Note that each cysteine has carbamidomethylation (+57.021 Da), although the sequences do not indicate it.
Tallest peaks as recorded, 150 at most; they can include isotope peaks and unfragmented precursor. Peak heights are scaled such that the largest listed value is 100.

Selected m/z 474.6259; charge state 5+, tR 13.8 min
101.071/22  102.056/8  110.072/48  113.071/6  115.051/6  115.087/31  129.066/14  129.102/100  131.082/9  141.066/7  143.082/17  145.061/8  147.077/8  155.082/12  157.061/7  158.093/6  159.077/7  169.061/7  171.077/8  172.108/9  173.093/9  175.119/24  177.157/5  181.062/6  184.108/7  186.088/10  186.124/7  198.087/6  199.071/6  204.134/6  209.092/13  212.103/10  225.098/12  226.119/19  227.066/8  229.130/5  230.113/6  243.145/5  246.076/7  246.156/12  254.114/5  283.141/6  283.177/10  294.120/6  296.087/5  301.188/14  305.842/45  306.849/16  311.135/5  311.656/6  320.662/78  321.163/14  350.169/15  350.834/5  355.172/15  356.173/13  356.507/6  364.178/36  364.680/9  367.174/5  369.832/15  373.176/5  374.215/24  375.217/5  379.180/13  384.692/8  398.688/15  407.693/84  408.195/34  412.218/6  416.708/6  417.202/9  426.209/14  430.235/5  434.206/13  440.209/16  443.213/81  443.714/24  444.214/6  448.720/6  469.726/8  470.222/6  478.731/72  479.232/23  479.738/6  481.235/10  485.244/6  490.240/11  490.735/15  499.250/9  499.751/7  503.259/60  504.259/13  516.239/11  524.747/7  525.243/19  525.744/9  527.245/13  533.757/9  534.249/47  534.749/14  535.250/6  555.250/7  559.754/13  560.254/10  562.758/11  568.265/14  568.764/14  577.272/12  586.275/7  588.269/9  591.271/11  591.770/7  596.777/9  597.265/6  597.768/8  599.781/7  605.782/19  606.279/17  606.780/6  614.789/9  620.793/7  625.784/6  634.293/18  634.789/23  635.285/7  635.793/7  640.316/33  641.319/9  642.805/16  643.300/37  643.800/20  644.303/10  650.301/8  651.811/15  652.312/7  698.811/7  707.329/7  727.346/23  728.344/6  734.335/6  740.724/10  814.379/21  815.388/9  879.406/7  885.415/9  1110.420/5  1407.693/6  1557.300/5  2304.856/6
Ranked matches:
1) QSGTRHTQTSSGGQAASSHEQAR	99%
Formula: C91H149N37O38
Calculated monoisotopic mass: 2368.0864 Da
Error: +2.8 ppm
Explained intensity: 67%
Backbone bonds with an ion: 16 of 22
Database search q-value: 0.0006
From protein: Filaggrin (FLG, P20930)
Protein's organism: Homo sapiens
Stretches of unproven order: Q1-H6
Marked peaks: 175.119 is y1 | 246.156 is y2 | 374.215 is y3 | 503.259 is y4 | 640.316 is y5 | 320.662 is y5²⁺ | 727.346 is y6 | 364.178 is y6²⁺ | 814.379 is y7 | 407.693 is y7²⁺ | 885.415 is y8 | 443.213 is y8²⁺ | 478.731 is y9²⁺ | 599.781 is y12²⁺ | 568.265 is y17³⁺ | 384.692 is b7²⁺ | 448.720 is b8²⁺ | 499.250 is b9²⁺ | 586.275 is b11²⁺ | 614.789 is b12²⁺ | 643.300 is b13²⁺ | 707.329 is b14²⁺ | 577.272 is b18³⁺ | 158.093 is y1-NH3 | 229.130 is y2-NH3 | 485.244 is y4-H2O | 311.656 is y5-H2O²⁺ | 355.172 is y6-H2O²⁺ | 398.688 is y7-H2O²⁺ | 434.206 is y8-H2O²⁺ | 469.726 is y9-H2O²⁺ | 470.222 is y9-NH3²⁺ | 562.758 is y11-NH3²⁺ | 591.271 is y12-NH3²⁺ | 198.087 is b2-H2O | 199.071 is b2-NH3 | 650.301 is b6-NH3 | 879.406 is b8-NH3 | 440.209 is b8-NH3²⁺ | 490.240 is b9-H2O²⁺ | 490.735 is b9-NH3²⁺ | 533.757 is b10-H2O²⁺ | 534.249 is b10-NH3²⁺ | 605.782 is b12-H2O²⁺ | 634.293 is b13-H2O²⁺ | 634.789 is b13-NH3²⁺ | 698.811 is b14-NH3²⁺ | 734.335 is b15-NH3²⁺ | 101.071 is a1 | 115.051 is int GG | 115.087 is int AA-CO | 131.082 is int GT-CO | 141.066 is int GT-H2O | 143.082 is int AA | 145.061 is int SG | 159.077 is int GT | 186.088 is int GQ | 212.103 is int TQ-H2O | 225.098 is int SH | 230.113 is int TQ | 367.174 is int HTQ | 102.056 is immonium E | 110.072 is immonium H | 321.163 is y5²⁺ iso1 | 364.680 is y6²⁺ iso1 | 375.217 is y3 iso1 | 408.195 is y7²⁺ iso1 | 443.714 is y8²⁺ iso1 | 444.214 is y8²⁺ iso2 | 479.232 is y9²⁺ iso1 | 479.738 is y9²⁺ iso2 | 499.751 is b9²⁺ iso1 | 504.259 is y4 iso1 | 534.749 is b10-NH3²⁺ iso1 | 535.250 is b10-NH3²⁺ iso2 | 591.770 is y12-NH3²⁺ iso1 | 606.279 is b12-H2O²⁺ iso1 | 606.780 is b12-H2O²⁺ iso2 | 635.285 is b13-NH3²⁺ iso1 | 635.793 is b13-NH3²⁺ iso2 | 641.319 is y5 iso1 | 643.800 is b13²⁺ iso1 | 644.303 is b13²⁺ iso2 | 728.344 is y6 iso1 | 815.388 is y7 iso1

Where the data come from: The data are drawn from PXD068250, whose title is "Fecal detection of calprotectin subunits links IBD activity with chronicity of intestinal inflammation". Sample from Homo sapiens. Enzyme used for proteolysis: trypsin. Instrument = Orbitrap Eclipse; fragmentation = HCD.